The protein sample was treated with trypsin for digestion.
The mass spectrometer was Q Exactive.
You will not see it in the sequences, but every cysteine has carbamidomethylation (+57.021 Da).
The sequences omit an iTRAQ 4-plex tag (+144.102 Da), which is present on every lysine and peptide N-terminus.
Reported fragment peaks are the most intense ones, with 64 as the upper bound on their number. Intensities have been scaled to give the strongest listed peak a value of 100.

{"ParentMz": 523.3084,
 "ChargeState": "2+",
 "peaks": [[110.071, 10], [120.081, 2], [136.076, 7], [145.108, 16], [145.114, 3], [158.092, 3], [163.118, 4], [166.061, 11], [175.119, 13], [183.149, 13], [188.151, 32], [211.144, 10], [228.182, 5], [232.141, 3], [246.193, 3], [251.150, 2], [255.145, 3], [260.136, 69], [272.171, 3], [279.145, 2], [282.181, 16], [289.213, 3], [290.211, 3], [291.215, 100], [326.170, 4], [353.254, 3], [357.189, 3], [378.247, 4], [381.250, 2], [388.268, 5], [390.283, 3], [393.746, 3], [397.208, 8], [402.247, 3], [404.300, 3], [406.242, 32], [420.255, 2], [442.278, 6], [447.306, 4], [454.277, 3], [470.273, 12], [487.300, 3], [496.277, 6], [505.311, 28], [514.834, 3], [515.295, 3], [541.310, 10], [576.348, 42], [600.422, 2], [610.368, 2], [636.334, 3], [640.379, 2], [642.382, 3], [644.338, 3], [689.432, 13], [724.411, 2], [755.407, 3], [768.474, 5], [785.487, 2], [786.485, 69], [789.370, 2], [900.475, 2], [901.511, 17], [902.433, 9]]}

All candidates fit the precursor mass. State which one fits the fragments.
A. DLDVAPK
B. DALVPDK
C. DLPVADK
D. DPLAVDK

It's D: DPLAVDK. Tally of matched b and y ions: 6 for A, 7 for B, 9 for C and 13 for D.

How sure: 99%
What each peak is:
  145.108 whole tag
  183.149 internal PL-CO
  211.144 internal PL
  232.141 a1
  260.136 b1
  282.181 internal PLA
  291.215 y1
  357.189 b2
  381.250 internal PLAV
  393.746 y6++
  406.242 y2
  442.278 a3
  470.273 b3
  487.300 y3-H2O
  496.277 internal PLAVD
  505.311 y3
  541.310 b4
  576.348 y4
  640.379 b5
  689.432 y5
  755.407 b6
  768.474 y6-H2O
  786.485 y6